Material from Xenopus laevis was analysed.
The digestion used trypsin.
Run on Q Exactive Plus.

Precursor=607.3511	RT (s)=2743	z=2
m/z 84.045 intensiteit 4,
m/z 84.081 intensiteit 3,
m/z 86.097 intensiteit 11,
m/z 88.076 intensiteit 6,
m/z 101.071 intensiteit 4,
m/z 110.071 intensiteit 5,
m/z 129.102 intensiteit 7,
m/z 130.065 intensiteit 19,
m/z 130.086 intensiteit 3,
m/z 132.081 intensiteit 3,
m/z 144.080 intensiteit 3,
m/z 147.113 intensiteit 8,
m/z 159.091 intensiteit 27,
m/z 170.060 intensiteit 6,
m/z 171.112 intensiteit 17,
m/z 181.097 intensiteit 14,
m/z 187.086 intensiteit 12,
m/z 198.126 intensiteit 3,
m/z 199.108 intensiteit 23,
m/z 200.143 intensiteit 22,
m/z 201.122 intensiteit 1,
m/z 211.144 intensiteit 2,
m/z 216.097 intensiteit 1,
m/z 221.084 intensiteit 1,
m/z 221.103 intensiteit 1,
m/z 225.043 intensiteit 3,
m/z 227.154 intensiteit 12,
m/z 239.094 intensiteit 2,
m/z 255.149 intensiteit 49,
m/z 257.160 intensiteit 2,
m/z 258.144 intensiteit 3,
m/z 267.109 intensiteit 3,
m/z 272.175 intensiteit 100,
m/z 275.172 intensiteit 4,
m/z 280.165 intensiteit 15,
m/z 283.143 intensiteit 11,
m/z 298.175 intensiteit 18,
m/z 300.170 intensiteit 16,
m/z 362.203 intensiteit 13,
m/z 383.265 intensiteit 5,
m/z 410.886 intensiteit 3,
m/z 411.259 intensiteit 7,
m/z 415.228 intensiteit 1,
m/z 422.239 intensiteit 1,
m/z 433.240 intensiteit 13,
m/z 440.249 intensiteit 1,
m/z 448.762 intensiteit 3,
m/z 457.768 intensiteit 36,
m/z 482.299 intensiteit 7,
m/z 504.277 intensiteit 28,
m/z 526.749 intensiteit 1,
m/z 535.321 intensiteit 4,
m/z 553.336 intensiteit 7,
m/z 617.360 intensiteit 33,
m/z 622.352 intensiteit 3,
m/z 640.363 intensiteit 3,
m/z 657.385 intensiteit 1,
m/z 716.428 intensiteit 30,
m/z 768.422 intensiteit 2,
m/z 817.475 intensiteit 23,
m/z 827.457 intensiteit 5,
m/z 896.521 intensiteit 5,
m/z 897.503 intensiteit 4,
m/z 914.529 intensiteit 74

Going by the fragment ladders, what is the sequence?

The precursor ion at m/z 607.3511 carries charge 2+, so its neutral mass is 1212.688 Da.

y ladder from the C-terminus, baseline water + proton = 19.018:
y1 147.113: +128.095 = K
y2 275.172: +128.059 = Q
y3 362.203: +87.031 = S
y4 433.240: +71.037 = A
y5 504.277: +71.037 = A
y6 617.360: +113.083 = L/I
y7 716.428: +99.068 = V
y8 817.475: +101.047 = T
y9 914.529: +97.054 = P
Beyond the last y ion, up to the whole peptide (MH+): 299.17 = maybe L/I + W; order not shown

Reading, N- to C-terminus: [299.17 Da]PTVLAASQK (unresolved stretches are given as masses). Leu and Ile weigh the same, so both are written L.

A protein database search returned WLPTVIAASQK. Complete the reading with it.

299.17 Da is WL, whose residues add up to 299.163.
The whole peptide comes to 1212.687 Da, against 1212.688 measured.

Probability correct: 99%
Fragment ions:
| m/z | ion |
|---|---|
| 84.045 | Q-NH3 immonium |
| 84.081 | K-NH3 immonium |
| 86.097 | L/I immonium |
| 101.071 | Q immonium |
| 129.102 | y1-H2O+ |
| 130.086 | y1-NH3+ |
| 147.113 | y1+ |
| 159.091 | W immonium |
| 171.112 | int(PT-CO) |
| 181.097 | int(PT-H2O) |
| 199.108 | int(PT) |
| 201.122 | int(TV) |
| 211.144 | int(LP) |
| 216.097 | int(SQ) |
| 257.160 | y2-H2O+ |
| 258.144 | y2-NH3+ |
| 272.175 | a2+ |
| 275.172 | y2+ |
| 280.165 | int(PTV-H2O) |
| 298.175 | int(PTV) |
| 300.170 | b2+ |
| 362.203 | y3+ |
| 411.259 | int(LPTV) |
| 415.228 | y4-H2O+ |
| 433.240 | y4+ |
| 448.762 | y9-H2O++ |
| 457.768 | y9++ |
| 482.299 | int(PTVIA) |
| 504.277 | y5+ |
| 553.336 | int(PTVIAA) |
| 617.360 | y6+ |
| 716.428 | y7+ |
| 817.475 | y8+ |
| 896.521 | y9-H2O+ |
| 897.503 | y9-NH3+ |
| 914.529 | y9+ |